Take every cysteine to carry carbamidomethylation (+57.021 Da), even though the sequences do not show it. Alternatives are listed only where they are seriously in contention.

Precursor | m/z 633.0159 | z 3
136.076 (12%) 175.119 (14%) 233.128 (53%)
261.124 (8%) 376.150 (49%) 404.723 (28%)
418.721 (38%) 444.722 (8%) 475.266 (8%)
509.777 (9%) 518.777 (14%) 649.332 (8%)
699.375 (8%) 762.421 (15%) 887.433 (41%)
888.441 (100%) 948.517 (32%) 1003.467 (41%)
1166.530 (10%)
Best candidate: VSGRGELHLSVLIETMR
Reliability: 0.90
Formula: C81H141N25O25S
Precursor mass error: +0.4 ppm
Backbone bonds with an ion: 7 of 16
Fragment matches: y(1) at 175.119 | b(8)²⁺ at 418.721 | b(9)²⁺ at 475.266 | b(10)-H2O²⁺ at 509.777 | b(10)²⁺ at 518.777 | y(5) at 649.332 | b(7) at 699.375 | y(6) at 762.421 | y(8) at 948.517

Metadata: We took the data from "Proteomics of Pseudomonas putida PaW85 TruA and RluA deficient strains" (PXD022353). Biological source: Pseudomonas putida KT2440. The sample: strain: PaW85 (KT2440 isogenic); material: whole cells; genotype: truA deletion; medium: M9 glucose + casamino acids; time: mid-log phase. Protein digestion was performed with trypsin. Measurements were performed with LTQ Orbitrap XL as the instrument.